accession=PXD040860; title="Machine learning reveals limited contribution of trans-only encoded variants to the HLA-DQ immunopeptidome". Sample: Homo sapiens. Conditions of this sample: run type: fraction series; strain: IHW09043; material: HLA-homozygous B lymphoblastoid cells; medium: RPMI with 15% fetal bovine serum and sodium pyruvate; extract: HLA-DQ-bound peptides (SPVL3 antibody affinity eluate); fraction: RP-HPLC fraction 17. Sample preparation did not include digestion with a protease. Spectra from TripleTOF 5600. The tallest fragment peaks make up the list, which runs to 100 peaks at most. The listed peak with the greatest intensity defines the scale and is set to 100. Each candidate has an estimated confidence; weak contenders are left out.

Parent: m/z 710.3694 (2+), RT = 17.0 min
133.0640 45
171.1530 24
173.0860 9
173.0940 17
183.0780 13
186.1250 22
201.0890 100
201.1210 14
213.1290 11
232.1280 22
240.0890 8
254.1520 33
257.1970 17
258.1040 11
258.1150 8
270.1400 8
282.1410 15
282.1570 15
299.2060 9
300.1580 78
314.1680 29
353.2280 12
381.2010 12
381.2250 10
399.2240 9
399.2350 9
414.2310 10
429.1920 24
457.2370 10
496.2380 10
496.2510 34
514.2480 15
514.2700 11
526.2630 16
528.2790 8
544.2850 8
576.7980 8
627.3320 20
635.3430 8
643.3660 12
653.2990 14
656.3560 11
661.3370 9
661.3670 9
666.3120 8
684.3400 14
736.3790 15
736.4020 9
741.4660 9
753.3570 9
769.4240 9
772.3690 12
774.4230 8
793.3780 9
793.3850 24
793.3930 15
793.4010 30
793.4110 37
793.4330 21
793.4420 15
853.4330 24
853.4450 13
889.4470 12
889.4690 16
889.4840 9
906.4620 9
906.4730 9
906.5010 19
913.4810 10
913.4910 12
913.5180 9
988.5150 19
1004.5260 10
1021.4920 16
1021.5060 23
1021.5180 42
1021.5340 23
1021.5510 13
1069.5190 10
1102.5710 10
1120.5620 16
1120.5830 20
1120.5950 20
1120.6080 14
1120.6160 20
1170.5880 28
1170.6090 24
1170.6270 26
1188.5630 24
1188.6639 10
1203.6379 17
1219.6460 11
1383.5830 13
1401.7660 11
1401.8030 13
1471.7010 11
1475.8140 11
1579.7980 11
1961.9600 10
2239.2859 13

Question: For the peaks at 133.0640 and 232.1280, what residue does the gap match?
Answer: Spacing 99.0640 -> valine (V), residue mass 99.0684.

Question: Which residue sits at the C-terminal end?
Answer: Residue: asparagine (N).

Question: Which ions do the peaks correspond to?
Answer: 133.0640 (y1 +N); 232.1280 (y2 +V); 736.3790 (y7); 793.4010 (y8 +G); 906.5010 (y9 +L); 1021.5180 (y10 +D); 1120.5830 (y11 +V); 1219.6460 (y12 +V); 201.0890 (b2 +EA); 300.1580 (b3 +V); 399.2240 (b4 +V); 514.2480 (b5 +D); 627.3320 (b6 +L); 684.3400 (b7 +G); 913.4910 (b9 +KT); 544.2850 (b11²⁺ +SS); 889.4690 (y9-NH3); 1102.5710 (y11-H2O); 183.0780 (b2-H2O); 282.1410 (b3-H2O); 496.2380 (b5-H2O); 1069.5190 (b11-H2O); 1170.6090 (b12-H2O); 635.3430 (b13-H2O²⁺); 173.0940 (a2); 656.3560 (a7); 299.2060 (LGK internal); 314.1680 (VVD internal); 414.2310 (DLGK internal)

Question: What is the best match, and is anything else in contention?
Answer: EAVVDLGKTSSTVN
How sure: high

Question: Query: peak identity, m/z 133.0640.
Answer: The ion y1 gives the peak at m/z 133.0640; it corresponds to the last residue (N), charge 1+.

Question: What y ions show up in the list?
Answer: y1, y2, y7, y8, y9, y10, y11 and y12.

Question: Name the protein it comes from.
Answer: Sodium bicarbonate cotransporter 3 (SLC4A7, Q9Y6M7), residues 16 to 29.

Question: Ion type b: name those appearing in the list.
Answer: b2, b3, b4, b5, b6, b7, b9 and b11.